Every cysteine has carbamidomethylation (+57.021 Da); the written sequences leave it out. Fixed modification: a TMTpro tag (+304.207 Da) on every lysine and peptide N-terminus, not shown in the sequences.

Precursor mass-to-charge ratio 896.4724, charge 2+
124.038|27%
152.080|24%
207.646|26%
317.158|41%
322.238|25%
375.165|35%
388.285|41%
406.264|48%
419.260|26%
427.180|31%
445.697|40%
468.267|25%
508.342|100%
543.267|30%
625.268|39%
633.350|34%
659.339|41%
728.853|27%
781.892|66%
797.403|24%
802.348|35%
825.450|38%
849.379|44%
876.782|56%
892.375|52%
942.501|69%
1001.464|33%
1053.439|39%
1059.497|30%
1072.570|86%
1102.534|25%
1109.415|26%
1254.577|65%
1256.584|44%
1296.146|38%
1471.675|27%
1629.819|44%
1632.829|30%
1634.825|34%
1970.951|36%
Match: EQASDTANYGK
Est. probability: 0.90
Elemental formula: C64[13C]14H124N16[15N]4O27; Precursor mass error: +0.4 ppm; Bond coverage: 3 of 10; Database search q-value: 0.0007; From protein: Telomerase-binding protein EST1A (SMG6, Q86US8); Position in protein: 740-750; Species: Homo sapiens; Neutral mass: 1790.930 Da; Order not shown by the fragments: E1-A3, D5-Y9, G10-K11
Ions assigned: 508.342 = y2, 1072.570 = y7, 406.264 = a1, 633.350 = b3

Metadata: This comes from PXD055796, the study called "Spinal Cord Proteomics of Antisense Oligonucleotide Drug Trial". Sampled organism(s): Homo sapiens. Sample conditions: run type: fraction series; material: spinal cord tissue; extract: high-pH reversed-phase peptide fraction; fraction: 55. For digestion, trypsin was used. Recorded with HCD fragmentation (instrument: Orbitrap Astral).